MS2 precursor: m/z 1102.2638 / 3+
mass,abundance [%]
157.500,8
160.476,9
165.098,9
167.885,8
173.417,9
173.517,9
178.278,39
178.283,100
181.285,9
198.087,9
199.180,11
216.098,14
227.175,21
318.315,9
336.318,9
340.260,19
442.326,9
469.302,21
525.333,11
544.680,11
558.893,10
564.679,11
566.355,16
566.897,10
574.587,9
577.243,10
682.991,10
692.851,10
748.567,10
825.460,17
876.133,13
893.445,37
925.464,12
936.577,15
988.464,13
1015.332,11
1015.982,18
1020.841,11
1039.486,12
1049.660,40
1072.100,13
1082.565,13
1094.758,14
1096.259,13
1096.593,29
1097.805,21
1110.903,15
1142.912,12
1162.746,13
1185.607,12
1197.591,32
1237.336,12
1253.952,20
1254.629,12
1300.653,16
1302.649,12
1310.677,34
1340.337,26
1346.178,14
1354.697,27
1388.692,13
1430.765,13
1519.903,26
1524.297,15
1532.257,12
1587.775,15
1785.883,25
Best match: LLLEKPEILLLDEPTNYLDEQHIEWLK (0.99)
Chemical formula: C154H242N34O46; Calculated mass: 3303.7642 Da; Precursor error: +1.6 ppm; Order not shown by the fragments: P6-I8, L11-E13, P14-T15, N16-Y17, E20-Q21, H22-K27
Assigned peaks: 198.087 -> int TN-H2O; 199.180 -> a2; 216.098 -> int TN; 227.175 -> b2; 340.260 -> b3; 469.302 -> b4; 525.333 -> b9^2; 566.355 -> int PEILL; 825.460 -> y6; 893.445 -> y14^2; 936.577 -> b8; 1049.660 -> b9; 1082.565 -> y8; 1096.259 -> parent-H2O^3; 1096.593 -> parent-NH3^3; 1162.746 -> b10; 1197.591 -> y9; 1310.677 -> y10; 1346.178 -> y22-NH3^2; 1354.697 -> y22^2; 1519.903 -> b13; 1587.775 -> y12; 1785.883 -> y14

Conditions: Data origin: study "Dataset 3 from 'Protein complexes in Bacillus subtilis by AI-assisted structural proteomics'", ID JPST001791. Derived from Bacillus subtilis subsp. subtilis str. 168. The sample: strain: 168; material: cells, soluble proteome; treatment: in-cell crosslinking with DSSO; extract: crosslinked peptides enriched by cation exchange and size exclusion chromatography. Proteins were subjected to digestion with trypsin. Which instrument? Orbitrap Fusion Lumos.